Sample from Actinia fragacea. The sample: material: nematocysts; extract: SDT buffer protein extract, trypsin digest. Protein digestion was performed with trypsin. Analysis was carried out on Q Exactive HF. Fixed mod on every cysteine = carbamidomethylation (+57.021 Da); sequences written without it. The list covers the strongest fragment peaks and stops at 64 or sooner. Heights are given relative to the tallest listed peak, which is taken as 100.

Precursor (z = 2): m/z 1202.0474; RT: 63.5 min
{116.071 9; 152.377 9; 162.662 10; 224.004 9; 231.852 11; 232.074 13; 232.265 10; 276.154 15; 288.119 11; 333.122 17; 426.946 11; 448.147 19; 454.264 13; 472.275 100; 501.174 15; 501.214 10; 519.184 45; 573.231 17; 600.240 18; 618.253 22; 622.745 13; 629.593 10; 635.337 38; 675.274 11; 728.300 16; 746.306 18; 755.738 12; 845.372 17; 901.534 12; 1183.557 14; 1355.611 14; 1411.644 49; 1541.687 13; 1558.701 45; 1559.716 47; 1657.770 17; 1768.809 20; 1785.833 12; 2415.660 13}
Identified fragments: y2 = 276.154 | y4 = 472.275 | y5 = 635.337 | y10 = 1183.557 | y13 = 1411.644 | y14 = 1558.701 | y15 = 1657.770 | y16 = 1785.833 | b2 = 232.074 | b3 = 333.122 | b4 = 448.147 | b5 = 519.184 | b6 = 618.253 | b7 = 746.306 | b8 = 845.372 | y4-H2O = 454.264 | y14-NH3 = 1541.687 | y16-NH3 = 1768.809 | b5-H2O = 501.174 | b6-H2O = 600.240 | b7-H2O = 728.300 | internal ATD = 288.119 | y14 isotope = 1559.716
Possible identities:
- CATDAVQVFGGNGFNTEYPVEK, probability 0.99
Elemental formula: C105H155N27O36S
Calculated mass: 2402.0849 Da
Bonds covered: 12 of 21
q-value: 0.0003
Protein match: Medium-chain specific acyl-CoA dehydrogenase, mitochondrial (LOC116293802, A0A6P8HX40)
Location: 377-398
Residues the ladder does not order: C1-A2, G10-N12, G13-E17, P19-V20, E21-K22